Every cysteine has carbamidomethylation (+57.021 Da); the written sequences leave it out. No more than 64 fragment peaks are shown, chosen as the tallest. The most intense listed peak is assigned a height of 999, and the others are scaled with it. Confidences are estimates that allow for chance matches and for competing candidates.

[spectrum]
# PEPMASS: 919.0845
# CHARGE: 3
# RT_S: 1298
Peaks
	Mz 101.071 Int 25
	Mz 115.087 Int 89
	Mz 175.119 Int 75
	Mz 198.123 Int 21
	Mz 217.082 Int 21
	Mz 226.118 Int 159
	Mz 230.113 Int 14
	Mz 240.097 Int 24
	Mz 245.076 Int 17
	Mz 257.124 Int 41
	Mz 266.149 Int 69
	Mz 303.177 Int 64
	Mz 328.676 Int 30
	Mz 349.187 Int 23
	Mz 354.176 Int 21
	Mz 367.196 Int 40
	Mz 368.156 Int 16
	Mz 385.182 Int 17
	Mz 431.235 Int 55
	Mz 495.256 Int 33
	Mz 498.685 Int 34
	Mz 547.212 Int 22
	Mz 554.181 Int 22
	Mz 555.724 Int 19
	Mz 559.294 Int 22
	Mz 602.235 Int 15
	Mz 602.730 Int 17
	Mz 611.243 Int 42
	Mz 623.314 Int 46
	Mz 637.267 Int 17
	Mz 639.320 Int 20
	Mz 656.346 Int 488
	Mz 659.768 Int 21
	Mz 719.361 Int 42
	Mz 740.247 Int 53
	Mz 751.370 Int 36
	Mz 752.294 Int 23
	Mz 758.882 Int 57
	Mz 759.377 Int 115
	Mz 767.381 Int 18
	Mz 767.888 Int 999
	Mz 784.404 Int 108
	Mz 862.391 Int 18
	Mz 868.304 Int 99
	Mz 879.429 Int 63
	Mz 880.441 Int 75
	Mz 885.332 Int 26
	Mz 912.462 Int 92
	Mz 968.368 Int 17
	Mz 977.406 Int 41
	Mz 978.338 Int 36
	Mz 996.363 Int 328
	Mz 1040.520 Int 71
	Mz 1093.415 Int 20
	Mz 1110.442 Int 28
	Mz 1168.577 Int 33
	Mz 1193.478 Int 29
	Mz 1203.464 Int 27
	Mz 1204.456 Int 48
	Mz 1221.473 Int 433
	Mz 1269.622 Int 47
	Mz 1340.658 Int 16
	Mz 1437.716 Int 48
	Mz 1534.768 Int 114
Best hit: DEN[Deamidated]GHGEQQPQPPATQQQQPQQQR 99%
Modified residues: deamidation on N3; Molecular formula: C111H171N39O44; Monoisotopic mass: 2754.2342 Da; Mass error: -0.9 ppm; Intensity explained: 90%; Protein match: Heterogeneous nuclear ribonucleoprotein U (HNRNPU, Q00839)
Identified fragments:
ion	m/z
Imm-Q	101.071
y1	175.119
int. QP-CO	198.123
a2	217.082
int. QP	226.118
int. TQ	230.113
b2	245.076
int. QQ	257.124
int. PPA	266.149
y2	303.177
y5++	328.676
int. QQP	354.176
int. PPAT	367.196
int. QQQ	385.182
y3	431.235
int. PPATQ	495.256
b9++	498.685
b10++	547.212
b5	554.181
y4	559.294
b11-H2O++	602.235
b11-NH3++	602.730
b11++	611.243
int. PPATQQ	623.314
y5-NH3	639.320
y5	656.346
b12++	659.768
y12++	719.361
b7	740.247
y13-H2O++	758.882
y13-NH3++	759.377
y6-NH3	767.381
y13++	767.888
y6	784.404
b8	868.304
y15++	880.441
y7	912.462
a9	968.368
b9	996.363
y8	1040.520
b10	1093.415
y9	1168.577
a11	1193.478
b11-H2O	1203.464
b11-NH3	1204.456
b11	1221.473
y10	1269.622
y11	1340.658
y12	1437.716
y13	1534.768

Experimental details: Organism(s): Homo sapiens. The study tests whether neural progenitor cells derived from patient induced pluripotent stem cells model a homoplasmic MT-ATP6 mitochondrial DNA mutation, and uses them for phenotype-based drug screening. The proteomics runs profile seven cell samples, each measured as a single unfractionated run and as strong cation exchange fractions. The sample: method: strong cation exchange fractionation; extract: strong cation exchange peptide fraction; fraction: SCX fraction 2. The experiment used HCD for fragmentation.